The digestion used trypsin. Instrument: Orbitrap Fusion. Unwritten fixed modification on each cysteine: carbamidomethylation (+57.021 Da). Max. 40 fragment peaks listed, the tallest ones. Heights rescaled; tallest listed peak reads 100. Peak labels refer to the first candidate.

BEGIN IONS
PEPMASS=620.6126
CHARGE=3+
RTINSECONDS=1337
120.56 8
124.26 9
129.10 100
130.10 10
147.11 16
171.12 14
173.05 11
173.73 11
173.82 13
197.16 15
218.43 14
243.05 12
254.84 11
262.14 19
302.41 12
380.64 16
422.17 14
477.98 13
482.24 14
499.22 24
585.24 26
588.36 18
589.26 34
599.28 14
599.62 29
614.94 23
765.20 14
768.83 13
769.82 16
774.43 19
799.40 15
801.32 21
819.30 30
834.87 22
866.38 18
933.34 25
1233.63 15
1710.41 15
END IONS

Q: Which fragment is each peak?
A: 129.10 (y1-H2O), 147.11 (y1), 262.14 (y2), 422.17 (y3), 585.24 (y4), 599.28 (precursor-CH4SO+++), 599.62 (precursor-CH4SO+++ 13C), 614.94 (precursor-NH3+++), 799.40 (b7), 801.32 (y13-NH3++), 819.30 (y6), 866.38 (y14++), 933.34 (y7)

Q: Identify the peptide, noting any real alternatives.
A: KLQAENDKNSM(ox)YCDK - 0.99

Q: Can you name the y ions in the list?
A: y1, y2, y3, y4, y6, y7 and y14.